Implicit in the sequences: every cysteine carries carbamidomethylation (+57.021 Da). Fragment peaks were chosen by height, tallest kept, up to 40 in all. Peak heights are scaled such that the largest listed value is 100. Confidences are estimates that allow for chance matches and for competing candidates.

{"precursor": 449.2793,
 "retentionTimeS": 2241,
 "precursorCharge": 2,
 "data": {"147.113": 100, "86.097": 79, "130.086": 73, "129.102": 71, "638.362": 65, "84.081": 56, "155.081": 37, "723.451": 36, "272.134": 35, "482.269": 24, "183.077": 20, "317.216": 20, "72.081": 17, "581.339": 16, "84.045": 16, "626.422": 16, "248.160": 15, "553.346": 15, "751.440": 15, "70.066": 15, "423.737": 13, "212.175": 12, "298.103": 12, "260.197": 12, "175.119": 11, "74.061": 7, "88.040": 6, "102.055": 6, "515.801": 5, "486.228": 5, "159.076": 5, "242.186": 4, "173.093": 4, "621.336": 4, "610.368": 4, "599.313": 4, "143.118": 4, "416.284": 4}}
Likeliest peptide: RDPLVGLK, very strong, 99%
Chemical formula: C40H72N12O11
Protein: DNA-directed RNA polymerase subunit beta' (rpoC, A0AAJ5VCT3)
Position in protein: 1215-1222
Precursor neutral mass: 896.544 Da
Order not fixed by the main ion series: R1-D2, P3-L4
Annotation: 70.066 [imm P]; 72.081 [imm V]; 84.081 [imm K-NH3]; 86.097 [imm L/I]; 88.040 [imm D]; 129.102 [y1-H2O]; 130.086 [y1-NH3]; 147.113 [y1]; 242.186 [y2-H2O]; 260.197 [y2]; 272.134 [b2]; 317.216 [y3]; 416.284 [y4]; 482.269 [b4]; 553.346 [a5]; 581.339 [b5]; 610.368 [a6]; 621.336 [b6-NH3]; 626.422 [y6]; 638.362 [b6]; 723.451 [y7-H2O]; 751.440 [b7]

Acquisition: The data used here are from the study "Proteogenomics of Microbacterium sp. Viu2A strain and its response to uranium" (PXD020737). The sample was sourced from Microbacterium sp. Conditions of this sample: strain: Viu2A. Peptides were produced with trypsin as the protease. Tandem mass spectra were obtained on Q Exactive HF.